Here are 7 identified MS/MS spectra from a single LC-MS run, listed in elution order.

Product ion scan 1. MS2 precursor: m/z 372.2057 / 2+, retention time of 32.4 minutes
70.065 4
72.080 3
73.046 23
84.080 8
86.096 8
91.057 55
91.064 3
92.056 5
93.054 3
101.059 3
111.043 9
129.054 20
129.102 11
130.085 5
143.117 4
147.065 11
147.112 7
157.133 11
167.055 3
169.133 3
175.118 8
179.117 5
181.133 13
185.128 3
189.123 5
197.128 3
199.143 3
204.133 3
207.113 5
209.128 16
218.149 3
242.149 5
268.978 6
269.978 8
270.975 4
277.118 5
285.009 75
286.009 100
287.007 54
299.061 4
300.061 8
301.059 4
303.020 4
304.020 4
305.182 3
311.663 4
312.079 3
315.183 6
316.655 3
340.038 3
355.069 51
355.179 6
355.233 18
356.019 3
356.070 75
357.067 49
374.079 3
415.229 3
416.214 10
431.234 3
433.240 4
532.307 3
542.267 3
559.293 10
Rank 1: NPVQTGK
Estimated confidence: strong, 90%
Molecular formula: C31H54N10O11 | Measured neutral mass: 742.397 Da
Peak annotations:
- 147.11: y(1)
- 204.13: y(2)
- 305.18: y(3)
- 433.24: y(4)
- 532.31: y(5)
- 315.18: y(6)++
- 129.10: y(1)-H2O
- 130.09: y(1)-NH3
- 415.23: y(4)-H2O
- 416.21: y(4)-NH3
- 70.07: imm P
- 72.08: imm V
- 84.08: imm K-NH3

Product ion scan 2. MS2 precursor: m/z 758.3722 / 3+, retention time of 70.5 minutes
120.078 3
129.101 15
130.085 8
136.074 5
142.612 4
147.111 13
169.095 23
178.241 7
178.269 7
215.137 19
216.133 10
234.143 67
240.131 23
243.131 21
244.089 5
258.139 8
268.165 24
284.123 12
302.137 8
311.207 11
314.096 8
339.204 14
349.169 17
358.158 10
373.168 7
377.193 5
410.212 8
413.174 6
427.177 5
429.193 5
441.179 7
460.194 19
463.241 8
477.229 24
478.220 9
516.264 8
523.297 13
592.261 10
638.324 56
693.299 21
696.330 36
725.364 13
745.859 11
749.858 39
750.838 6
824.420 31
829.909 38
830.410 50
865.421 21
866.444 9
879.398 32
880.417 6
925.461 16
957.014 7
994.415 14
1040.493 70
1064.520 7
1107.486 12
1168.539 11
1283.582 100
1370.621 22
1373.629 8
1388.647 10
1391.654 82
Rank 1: LEDSVAPAVPTETIKEDSDEK
Estimated confidence: strong, 90%
Molecular formula: C96H157N23O40 | Measured neutral mass: 2272.095 Da
Peak annotations:
- 147.11: y(1)
- 478.22: y(4)
- 1064.52: y(9)
- 1391.65: y(12)
- 696.33: y(12)++
- 745.86: y(13)++
- 829.91: y(15)++
- 865.42: y(16)++
- 243.13: b(2)
- 358.16: b(3)
- 129.10: y(1)-H2O
- 130.09: y(1)-NH3
- 373.17: y(3)-H2O
- 1373.63: y(12)-H2O
- 427.18: b(4)-H2O
- 215.14: a(2)
- 240.13: int(APA)
- 268.17: int(VAP)
- 339.20: int(VAPA)
- 429.19: int(PTET)
- 830.41: y(15)++ isotope

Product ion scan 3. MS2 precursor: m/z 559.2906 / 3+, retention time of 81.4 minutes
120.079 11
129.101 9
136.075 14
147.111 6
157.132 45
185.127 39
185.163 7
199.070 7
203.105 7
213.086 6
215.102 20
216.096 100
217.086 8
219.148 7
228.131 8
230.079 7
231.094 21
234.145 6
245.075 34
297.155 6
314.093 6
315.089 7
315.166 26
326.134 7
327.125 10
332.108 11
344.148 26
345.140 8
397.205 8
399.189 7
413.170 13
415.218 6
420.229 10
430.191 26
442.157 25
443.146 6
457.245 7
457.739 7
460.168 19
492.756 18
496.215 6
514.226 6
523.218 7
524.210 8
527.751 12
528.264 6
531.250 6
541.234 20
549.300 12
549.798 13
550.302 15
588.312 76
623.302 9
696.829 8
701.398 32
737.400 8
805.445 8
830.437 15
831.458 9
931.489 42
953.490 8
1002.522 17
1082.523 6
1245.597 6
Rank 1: AIVFYETDGKLEYK
Estimated confidence: strong, 90%
Molecular formula: C79H118N16O24 | Measured neutral mass: 1674.850 Da
Peak annotations:
- 147.11: y(1)
- 737.40: y(6)
- 953.49: y(8)
- 1082.52: y(9)
- 1245.60: y(10)
- 623.30: y(10)++
- 696.83: y(11)++
- 185.13: b(2)
- 129.10: y(1)-H2O
- 157.13: a(2)
- 120.08: imm F
- 136.08: imm Y

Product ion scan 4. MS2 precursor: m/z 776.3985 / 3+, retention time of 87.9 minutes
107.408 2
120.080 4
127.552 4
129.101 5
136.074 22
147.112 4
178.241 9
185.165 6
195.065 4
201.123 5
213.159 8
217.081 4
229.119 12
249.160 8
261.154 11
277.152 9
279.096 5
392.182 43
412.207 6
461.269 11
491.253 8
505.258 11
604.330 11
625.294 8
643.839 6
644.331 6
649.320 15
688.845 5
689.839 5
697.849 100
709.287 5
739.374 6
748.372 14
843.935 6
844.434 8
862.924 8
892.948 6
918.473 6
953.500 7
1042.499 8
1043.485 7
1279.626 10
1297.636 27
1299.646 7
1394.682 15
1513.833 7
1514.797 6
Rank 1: LDYLVIDTPPGTSDEHISINK
Estimated confidence: very strong, 99%
Molecular formula: C103H163N25O36 | Measured neutral mass: 2326.174 Da
Peak annotations:
- 147.11: y(1)
- 261.15: y(2)
- 461.27: y(4)
- 1042.50: y(9)
- 1297.64: y(12)
- 649.32: y(12)++
- 1394.68: y(13)
- 697.85: y(13)++
- 748.37: y(14)++
- 229.12: b(2)
- 392.18: b(3)
- 505.26: b(4)
- 604.33: b(5)
- 129.10: y(1)-H2O
- 1279.63: y(12)-H2O
- 688.85: y(13)-H2O++
- 739.37: y(14)-H2O++
- 201.12: a(2)
- 185.17: int(LV-CO)
- 213.16: int(LV)
- 217.08: int(DT)
- 249.16: int(YL-CO)
- 277.15: int(YL)
- 279.10: int(DY)
- 136.07: imm Y

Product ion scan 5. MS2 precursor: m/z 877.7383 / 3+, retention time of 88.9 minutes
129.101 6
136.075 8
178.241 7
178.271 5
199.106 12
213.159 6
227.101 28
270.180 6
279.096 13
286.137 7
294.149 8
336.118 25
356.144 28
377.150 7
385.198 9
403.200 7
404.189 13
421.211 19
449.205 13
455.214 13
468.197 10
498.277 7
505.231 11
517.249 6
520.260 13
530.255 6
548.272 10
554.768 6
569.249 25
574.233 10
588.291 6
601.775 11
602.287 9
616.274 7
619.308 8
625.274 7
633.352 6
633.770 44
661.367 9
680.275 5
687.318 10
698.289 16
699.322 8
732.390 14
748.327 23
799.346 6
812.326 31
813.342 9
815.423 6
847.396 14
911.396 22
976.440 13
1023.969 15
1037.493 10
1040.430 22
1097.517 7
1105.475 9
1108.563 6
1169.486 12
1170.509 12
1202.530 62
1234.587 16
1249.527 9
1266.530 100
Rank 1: YDGIVLATM[+15.9949]GAGSLPEEVNETC[+71.0371]M[+15.9949]K
Estimated confidence: strong, 90%
Measured neutral mass: 2630.193 Da
Peak annotations:
- 294.15: y(2)
- 468.20: y(3)
- 569.25: y(4)
- 698.29: y(5)
- 812.33: y(6)
- 911.40: y(7)
- 1040.43: y(8)
- 1169.49: y(9)
- 1266.53: y(10)
- 633.77: y(10)++
- 1234.59: y(23)++
- 279.10: b(2)
- 336.12: b(3)
- 449.21: b(4)
- 548.27: b(5)
- 661.37: b(6)
- 732.39: b(7)
- 1037.49: b(10)
- 129.10: y(1)-H2O
- 680.28: y(5)-H2O
- 748.33: y(6)-CH4SO
- 847.40: y(7)-CH4SO
- 976.44: y(8)-CH4SO
- 1202.53: y(10)-CH4SO
- 1249.53: y(10)-NH3
- 601.78: y(10)-CH4SO++
- 530.26: b(5)-H2O
- 815.42: b(8)-H2O
- 421.21: a(4)
- 199.11: int(PE-CO)
- 213.16: int(IV)
- 227.10: int(PE)
- 270.18: int(GIV)
- 286.14: int(DGI)
- 356.14: int(PEE)
- 377.15: int(ATM[+15.9949]G)
- 455.21: int(PEEV)
- 136.08: imm Y

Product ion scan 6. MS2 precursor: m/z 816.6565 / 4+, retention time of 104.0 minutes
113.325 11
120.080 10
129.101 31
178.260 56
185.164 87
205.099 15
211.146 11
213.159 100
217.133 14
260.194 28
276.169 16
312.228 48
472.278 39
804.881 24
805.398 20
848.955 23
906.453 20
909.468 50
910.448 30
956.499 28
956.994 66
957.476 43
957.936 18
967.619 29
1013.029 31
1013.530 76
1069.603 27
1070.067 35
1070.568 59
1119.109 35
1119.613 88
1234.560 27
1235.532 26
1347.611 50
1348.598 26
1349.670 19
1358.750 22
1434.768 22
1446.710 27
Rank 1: GFEIDAYHETALVPIADLFNHHVSDPDLK
Estimated confidence: strong, 90%
Molecular formula: C149H219N37O46 | Measured neutral mass: 3262.597 Da
Peak annotations:
- 260.19: y(2)
- 472.28: y(4)
- 910.45: y(8)
- 909.47: y(16)++
- 205.10: b(2)
- 1234.56: b(11)
- 1347.61: b(12)
- 1446.71: b(13)
- 129.10: y(1)-H2O
- 120.08: imm F

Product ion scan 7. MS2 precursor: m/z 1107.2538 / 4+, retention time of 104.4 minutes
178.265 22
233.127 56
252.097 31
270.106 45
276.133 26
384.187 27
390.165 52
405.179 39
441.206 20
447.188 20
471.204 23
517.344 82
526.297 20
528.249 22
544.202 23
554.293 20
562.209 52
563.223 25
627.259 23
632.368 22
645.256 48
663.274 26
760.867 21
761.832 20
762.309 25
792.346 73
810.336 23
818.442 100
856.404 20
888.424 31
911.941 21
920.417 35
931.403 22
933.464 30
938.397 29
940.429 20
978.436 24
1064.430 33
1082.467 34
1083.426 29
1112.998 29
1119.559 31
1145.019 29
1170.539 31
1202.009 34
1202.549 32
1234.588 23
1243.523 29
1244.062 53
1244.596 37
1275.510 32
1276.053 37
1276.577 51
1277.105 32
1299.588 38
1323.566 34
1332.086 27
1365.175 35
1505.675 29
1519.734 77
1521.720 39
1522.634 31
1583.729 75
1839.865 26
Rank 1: DGPYETFQGSPASQGILQFDM(ox)WDQKPYGM(ox)WDWDTLRK
Estimated confidence: strong, 90%
Molecular formula: C200H281N49O62S2 | Measured neutral mass: 4424.986 Da
Peak annotations:
- 517.34: y(4)
- 632.37: y(5)
- 818.44: y(6)
- 933.46: y(7)
- 1119.56: y(8)
- 1583.73: y(12)
- 856.40: y(13)++
- 1839.87: y(14)
- 1202.01: y(18)++
- 270.11: b(3)
- 562.21: b(5)
- 663.27: b(6)
- 810.34: b(7)
- 938.40: b(8)
- 1522.63: b(15)
- 911.94: y(14)-NH3++
- 252.10: b(3)-H2O
- 544.20: b(5)-H2O
- 645.26: b(6)-H2O
- 1064.43: b(10)-H2O
- 384.19: int(PASQ)
- 390.17: int(PYE)
- 441.21: int(PASQG)
- 447.19: int(GPYE)
- 554.29: int(PASQGI)

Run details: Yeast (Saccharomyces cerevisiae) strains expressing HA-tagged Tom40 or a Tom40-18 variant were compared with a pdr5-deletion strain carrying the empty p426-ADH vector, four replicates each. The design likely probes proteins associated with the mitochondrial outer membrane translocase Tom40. Digestion of the proteins employed trypsin. How were the ions fragmented? By HCD.